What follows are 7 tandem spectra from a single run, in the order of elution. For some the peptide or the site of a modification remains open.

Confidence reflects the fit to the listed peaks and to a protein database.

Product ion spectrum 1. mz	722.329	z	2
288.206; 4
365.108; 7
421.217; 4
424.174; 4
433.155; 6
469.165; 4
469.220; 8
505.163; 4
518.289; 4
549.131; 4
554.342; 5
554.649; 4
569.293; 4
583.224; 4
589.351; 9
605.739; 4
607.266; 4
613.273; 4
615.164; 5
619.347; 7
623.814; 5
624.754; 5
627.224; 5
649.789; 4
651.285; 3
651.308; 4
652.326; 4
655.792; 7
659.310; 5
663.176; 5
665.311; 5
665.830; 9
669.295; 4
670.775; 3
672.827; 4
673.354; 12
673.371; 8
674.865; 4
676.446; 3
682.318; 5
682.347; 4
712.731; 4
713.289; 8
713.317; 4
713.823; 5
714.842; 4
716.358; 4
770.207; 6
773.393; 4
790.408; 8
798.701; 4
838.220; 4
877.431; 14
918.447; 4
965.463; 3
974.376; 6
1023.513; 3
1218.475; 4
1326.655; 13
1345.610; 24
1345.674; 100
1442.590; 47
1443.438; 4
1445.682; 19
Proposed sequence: RLSS(+79.97)GEDTTELR
Chance of being right: 25%
Not ruled out: RLS(+79.97)SGEDTTELR - 20%; RLSSGEDT(+79.97)TELR - 10%
The doubt is over which residue is modified.
Annotation for the first candidate: 288.206 y2 +LR | 518.289 y4 +TE | 619.347 y5 +T | 716.358 y6-H2O | 713.317 p-H2O^2 | 713.823 p-NH3^2

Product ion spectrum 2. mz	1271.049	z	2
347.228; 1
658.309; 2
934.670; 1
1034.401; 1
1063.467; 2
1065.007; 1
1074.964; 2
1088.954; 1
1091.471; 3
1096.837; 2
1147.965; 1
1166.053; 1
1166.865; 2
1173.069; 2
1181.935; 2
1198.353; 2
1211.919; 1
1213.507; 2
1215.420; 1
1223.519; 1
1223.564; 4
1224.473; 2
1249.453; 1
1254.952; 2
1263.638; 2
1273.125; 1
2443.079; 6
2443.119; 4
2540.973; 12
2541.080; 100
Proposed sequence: not identified

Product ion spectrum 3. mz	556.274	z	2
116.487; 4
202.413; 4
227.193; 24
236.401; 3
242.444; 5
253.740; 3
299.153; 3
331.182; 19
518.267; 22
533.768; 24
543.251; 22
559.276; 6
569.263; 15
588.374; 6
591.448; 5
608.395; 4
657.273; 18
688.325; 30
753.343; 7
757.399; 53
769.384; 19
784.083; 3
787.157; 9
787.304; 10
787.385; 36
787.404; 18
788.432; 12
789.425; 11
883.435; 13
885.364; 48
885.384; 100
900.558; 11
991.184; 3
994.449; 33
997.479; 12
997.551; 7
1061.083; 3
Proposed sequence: (-17.03)-QGRGSDPAIEV
Chance of being right: 25%
Annotation: 787.385 y8 | 994.449 b10 | 769.384 y8-H2O

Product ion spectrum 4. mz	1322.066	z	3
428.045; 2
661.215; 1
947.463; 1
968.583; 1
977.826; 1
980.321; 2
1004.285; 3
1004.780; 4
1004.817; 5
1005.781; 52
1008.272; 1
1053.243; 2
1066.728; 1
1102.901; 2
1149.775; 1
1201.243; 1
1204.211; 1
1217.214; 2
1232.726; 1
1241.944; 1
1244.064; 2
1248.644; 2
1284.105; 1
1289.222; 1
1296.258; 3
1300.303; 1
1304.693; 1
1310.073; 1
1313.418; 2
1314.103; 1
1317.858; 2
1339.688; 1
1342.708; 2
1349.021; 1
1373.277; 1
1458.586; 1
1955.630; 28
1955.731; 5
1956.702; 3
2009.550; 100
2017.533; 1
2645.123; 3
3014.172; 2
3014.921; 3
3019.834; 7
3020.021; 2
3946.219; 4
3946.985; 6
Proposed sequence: unidentified

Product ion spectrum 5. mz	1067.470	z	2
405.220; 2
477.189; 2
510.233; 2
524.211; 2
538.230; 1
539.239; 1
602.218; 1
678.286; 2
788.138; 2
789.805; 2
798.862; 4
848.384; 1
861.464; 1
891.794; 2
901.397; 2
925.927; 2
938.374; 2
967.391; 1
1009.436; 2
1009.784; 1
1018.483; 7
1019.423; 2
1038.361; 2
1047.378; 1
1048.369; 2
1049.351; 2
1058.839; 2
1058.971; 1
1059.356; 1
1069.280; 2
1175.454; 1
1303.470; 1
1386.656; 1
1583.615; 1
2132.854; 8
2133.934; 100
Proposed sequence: no confident match

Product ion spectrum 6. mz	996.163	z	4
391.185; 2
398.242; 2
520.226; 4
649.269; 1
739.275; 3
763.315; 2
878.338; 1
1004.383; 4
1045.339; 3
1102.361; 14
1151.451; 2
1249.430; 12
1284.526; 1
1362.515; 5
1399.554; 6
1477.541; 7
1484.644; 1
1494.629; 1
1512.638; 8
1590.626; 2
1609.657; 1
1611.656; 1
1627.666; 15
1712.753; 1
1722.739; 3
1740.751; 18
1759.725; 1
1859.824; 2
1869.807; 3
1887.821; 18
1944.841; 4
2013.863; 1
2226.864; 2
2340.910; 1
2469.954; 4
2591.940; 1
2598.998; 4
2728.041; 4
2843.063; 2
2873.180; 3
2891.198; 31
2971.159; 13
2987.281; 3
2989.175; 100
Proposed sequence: no peptide assigned

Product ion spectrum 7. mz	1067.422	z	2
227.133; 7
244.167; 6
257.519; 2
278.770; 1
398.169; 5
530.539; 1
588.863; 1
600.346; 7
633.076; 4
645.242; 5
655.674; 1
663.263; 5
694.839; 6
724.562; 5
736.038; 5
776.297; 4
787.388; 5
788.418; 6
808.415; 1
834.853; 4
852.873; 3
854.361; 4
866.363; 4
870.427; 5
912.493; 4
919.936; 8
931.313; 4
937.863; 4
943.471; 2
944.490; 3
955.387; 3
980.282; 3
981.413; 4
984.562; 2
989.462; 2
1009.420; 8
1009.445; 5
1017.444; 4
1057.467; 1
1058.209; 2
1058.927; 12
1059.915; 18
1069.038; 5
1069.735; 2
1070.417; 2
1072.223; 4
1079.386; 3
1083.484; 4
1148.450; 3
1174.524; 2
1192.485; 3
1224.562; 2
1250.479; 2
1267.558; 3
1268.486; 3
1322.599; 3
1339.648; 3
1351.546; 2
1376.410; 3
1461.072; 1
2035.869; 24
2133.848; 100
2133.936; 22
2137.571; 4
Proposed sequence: unknown

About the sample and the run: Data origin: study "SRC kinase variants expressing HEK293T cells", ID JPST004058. In terms of species, the sample is from Homo sapiens. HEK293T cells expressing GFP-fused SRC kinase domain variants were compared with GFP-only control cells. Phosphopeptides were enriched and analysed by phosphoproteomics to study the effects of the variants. Recorded for this sample: strain: HEK293T; material: cell lysate; extract: TiO2 phosphopeptide enrichment; genotype: GFP only (control). The sample was digested using trypsin.